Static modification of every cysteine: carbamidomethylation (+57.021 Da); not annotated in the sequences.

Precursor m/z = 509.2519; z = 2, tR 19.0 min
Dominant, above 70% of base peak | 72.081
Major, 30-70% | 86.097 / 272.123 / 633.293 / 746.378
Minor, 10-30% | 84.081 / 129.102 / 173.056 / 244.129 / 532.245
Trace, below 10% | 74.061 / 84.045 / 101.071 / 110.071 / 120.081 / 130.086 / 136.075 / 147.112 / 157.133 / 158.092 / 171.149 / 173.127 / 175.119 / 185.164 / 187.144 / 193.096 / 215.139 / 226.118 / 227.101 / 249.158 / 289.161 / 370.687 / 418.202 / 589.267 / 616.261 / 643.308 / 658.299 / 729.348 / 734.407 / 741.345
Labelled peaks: 72.081 (imm(V)), 74.061 (imm(T)), 84.045 (imm(E-H2O)), 86.097 (imm(L/I)), 158.092 (y1-NH3), 173.056 (b2), 175.119 (y1), 187.144 (internal-IT-CO), 215.139 (internal-IT), 244.129 (a3), 272.123 (b3), 289.161 (y2), 418.202 (y3), 532.245 (y4), 616.261 (y5-NH3), 633.293 (y5), 746.378 (y6)
Proposed peptide: DGVITNENR
Match probability: 99%
PTMs: none | Calculated mass: 1016.4887 Da | Error: +0.6 ppm | Cleavages seen: 7 of 8 | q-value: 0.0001 | Neutral mass: 1016.489 Da | Stretches of unproven order: D1-G2

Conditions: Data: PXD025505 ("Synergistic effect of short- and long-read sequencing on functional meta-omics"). Experimental condition: organism: human gut metagenome; material: feces; clinical group: healthy; extract: protein fraction from sequential DNA/RNA/protein extraction, in-gel tryptic digest. Digestion was done with trypsin. Instrument | Q Exactive HF.